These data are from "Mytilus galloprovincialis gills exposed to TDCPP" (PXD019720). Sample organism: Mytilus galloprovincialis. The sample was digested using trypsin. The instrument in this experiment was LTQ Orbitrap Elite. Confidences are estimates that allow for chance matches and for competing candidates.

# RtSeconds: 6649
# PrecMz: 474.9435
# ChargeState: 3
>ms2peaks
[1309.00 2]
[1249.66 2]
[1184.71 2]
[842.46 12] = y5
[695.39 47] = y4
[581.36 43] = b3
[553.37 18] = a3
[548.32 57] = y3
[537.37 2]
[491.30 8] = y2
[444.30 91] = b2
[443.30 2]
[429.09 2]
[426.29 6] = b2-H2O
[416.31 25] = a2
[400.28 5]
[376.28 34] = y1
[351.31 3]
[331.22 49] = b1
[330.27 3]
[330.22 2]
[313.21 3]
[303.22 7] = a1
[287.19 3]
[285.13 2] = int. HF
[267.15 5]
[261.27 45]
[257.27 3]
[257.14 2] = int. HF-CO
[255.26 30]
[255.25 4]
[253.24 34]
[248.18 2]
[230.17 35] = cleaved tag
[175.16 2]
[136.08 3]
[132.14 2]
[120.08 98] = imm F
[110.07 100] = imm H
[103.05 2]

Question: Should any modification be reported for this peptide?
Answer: Yes; a TMT 6/10/11-plex tag on the N-terminus and a TMT 6/10/11-plex tag on K8.

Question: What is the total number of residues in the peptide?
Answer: Peptide length = 8 residues.

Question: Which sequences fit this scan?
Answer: (tmt)-TIHFFGDK(tmt)
Confidence: 99%
Next best: none found

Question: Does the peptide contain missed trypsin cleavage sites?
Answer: The peptide contains none.